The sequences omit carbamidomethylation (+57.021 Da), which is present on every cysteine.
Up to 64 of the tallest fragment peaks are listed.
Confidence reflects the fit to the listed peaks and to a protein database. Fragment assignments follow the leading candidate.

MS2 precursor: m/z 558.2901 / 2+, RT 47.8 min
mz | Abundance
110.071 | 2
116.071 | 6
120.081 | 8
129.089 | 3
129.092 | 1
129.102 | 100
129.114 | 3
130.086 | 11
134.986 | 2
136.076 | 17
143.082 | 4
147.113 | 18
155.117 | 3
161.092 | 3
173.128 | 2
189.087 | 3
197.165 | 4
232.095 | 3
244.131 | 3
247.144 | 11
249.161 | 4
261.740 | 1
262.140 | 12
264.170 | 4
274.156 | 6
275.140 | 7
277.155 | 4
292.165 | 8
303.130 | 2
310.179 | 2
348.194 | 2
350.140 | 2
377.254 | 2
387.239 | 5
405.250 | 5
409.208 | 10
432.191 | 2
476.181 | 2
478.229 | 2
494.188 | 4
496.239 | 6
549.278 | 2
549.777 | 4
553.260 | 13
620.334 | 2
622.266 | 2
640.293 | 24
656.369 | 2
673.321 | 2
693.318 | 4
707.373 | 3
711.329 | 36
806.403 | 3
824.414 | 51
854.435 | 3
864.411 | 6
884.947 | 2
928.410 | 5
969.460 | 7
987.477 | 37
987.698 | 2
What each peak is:
| m/z | ion |
|---|---|
| 147.11 | y1+ +K |
| 262.14 | y2+ +D |
| 409.21 | y3+ +F |
| 496.24 | y4+ +S |
| 553.26 | y5+ +G |
| 640.29 | y6+ +S |
| 711.33 | y7+ +A |
| 824.41 | y8+ +L |
| 987.48 | y9+ +Y |
| 292.17 | b2+ +KY |
| 405.25 | b3+ +L |
| 620.33 | b6+ +ASG |
| 707.37 | b7+ +S |
| 854.44 | b8+ +F |
| 969.46 | b9+ +D |
| 129.10 | y1-H2O+ |
| 130.09 | y1-NH3+ |
| 244.13 | y2-H2O+ |
| 478.23 | y4-H2O+ |
| 693.32 | y7-H2O+ |
| 806.40 | y8-H2O+ |
| 274.16 | b2-H2O+ |
| 275.14 | b2-NH3+ |
| 387.24 | b3-H2O+ |
| 264.17 | a2+ |
| 377.25 | a3+ |
| 549.28 | precursor-H2O++ |
| 549.78 | precursor-NH3++ |
| 232.10 | SGS internal |
| 249.16 | YL-CO internal |
| 277.16 | YL internal |
| 303.13 | ASGS internal |
| 348.19 | YLA internal |
| 120.08 | immonium F |
| 136.08 | immonium Y |
Candidates, best first:
1. KYLASGSFDK (99%)
Modifications: none
Elemental formula: C51H78N12O16
Mass error: -0.2 ppm
Matched intensity: 84%
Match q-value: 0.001
Organism: Mus musculus

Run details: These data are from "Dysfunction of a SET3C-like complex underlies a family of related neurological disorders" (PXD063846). Source organism: Mus musculus. Immunoprecipitation of tagged baits from transfected human 293 cells; in-gel or FASP trypsin digestion; nanoLC on 50 cm EASY-Spray C18 column, 190 min gradient; Orbitrap Fusion Lumos DDA or Orbitrap Exploris 480 DIA; MaxQuant. Sample conditions: strain: Flp-In T-REx 293; material: cells; genotype: TBLR1 knockout; treatment: bait: wild-type TBLR1-mCherry. The sample was digested using trypsin. Frag. method: HCD.